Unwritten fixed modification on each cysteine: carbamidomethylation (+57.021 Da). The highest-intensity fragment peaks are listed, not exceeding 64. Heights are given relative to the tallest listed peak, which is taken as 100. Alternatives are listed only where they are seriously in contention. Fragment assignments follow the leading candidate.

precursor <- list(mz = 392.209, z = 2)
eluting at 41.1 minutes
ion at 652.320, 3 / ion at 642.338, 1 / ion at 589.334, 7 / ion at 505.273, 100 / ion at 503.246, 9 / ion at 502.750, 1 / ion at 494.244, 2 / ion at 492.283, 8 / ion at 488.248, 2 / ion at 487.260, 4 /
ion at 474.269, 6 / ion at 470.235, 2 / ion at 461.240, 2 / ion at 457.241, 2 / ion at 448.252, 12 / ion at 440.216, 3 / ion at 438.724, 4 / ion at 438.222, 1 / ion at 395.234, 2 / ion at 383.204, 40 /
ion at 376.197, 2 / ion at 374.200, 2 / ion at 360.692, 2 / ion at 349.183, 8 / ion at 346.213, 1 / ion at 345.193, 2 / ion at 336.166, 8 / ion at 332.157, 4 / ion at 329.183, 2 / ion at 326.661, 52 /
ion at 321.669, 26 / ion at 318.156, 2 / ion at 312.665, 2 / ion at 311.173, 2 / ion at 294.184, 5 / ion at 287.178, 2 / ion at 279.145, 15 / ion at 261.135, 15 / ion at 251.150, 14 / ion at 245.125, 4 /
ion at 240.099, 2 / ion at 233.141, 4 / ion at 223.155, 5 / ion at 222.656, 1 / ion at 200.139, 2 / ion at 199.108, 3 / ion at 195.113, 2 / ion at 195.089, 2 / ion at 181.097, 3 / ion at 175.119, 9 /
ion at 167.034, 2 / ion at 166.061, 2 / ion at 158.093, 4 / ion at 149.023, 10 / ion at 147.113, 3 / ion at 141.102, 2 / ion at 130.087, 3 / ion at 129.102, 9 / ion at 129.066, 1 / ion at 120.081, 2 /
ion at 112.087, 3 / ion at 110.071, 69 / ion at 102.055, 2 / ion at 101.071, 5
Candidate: unidentified
Neutral mass: 782.403 Da

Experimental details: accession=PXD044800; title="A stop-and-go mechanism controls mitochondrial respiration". Taxonomy: Saccharomyces cerevisiae. Proteins were cut into peptides with trypsin. Analysis was carried out on Orbitrap Exploris 480.